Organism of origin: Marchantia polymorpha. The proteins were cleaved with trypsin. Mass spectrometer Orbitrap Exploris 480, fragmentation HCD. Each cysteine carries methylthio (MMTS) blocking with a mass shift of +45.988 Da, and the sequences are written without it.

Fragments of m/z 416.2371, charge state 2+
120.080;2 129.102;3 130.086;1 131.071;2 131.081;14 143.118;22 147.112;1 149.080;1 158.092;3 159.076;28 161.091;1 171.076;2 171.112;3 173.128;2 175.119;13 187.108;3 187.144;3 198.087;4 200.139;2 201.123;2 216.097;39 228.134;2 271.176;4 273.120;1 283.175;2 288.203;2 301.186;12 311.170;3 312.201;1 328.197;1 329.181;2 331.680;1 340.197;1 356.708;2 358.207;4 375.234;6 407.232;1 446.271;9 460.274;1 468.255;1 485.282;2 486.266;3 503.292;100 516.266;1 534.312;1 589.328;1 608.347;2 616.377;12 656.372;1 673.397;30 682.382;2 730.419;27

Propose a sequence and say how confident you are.
TGGIGASLR 99%

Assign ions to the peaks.
131.08 → a(2)
143.12 → int. GI-28
158.09 → y(1)-17
159.08 → b(2)
171.11 → int. GI
173.13 → int. SL-28
175.12 → y(1)
198.09 → b(3)-18
201.12 → int. SL
216.10 → b(3)
228.13 → int. GGI
271.18 → y(2)-17
288.20 → y(2)
301.19 → a(4)
311.17 → b(4)-18
328.20 → y(7)-18^2
329.18 → b(4)
356.71 → y(8)-18^2
358.21 → y(3)-17
375.23 → y(3)
407.23 → precursor-18^2
446.27 → y(4)
485.28 → y(5)-18
486.27 → y(5)-17
503.29 → y(5)
616.38 → y(6)
656.37 → y(7)-17
673.40 → y(7)
730.42 → y(8)

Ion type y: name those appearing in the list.
y1, y2, y3, y4, y5, y6, y7 and y8.